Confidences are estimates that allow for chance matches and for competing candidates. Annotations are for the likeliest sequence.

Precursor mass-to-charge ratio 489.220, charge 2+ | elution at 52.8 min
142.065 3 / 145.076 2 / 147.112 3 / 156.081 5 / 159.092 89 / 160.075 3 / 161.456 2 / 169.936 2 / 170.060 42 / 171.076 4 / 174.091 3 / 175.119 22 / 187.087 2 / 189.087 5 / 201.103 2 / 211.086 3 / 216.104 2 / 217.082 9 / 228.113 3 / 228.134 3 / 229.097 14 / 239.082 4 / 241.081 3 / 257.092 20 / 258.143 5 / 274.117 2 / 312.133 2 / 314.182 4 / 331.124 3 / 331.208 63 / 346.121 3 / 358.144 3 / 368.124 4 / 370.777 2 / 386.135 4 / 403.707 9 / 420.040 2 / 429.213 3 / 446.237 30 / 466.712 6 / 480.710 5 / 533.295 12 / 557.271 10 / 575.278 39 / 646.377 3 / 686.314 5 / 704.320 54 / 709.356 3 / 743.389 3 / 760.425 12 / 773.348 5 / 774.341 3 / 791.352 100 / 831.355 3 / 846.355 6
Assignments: 175.119 = y1 | 331.208 = y3 | 446.237 = y4 | 575.278 = y5 | 704.320 = y6 | 791.352 = y7 | 274.117 = b2 | 314.182 = y3-NH3 | 429.213 = y4-NH3 | 557.271 = y5-H2O | 686.314 = y6-H2O | 773.348 = y7-H2O | 480.710 = precursor-NH3 2+ | 189.087 = int SE-CO | 217.082 = int SE | 346.121 = int SEE | 159.092 = W immonium
Candidate: WSEEDGVR [99%]
Monoisotopic mass: 976.4250 Da | Matched intensity: 68% | Bond coverage: 6 of 7 | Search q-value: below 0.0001 | Stretches of unproven order: G6-V7

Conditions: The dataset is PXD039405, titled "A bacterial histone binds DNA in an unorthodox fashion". Sample conditions: organism: Bdellovibrio bacteriovorus; material: cells; extract: whole cell extract; method: Q Exactive, HCD, 120 min gradient. Peptides were generated by digestion with trypsin. Fragmentation used: HCD.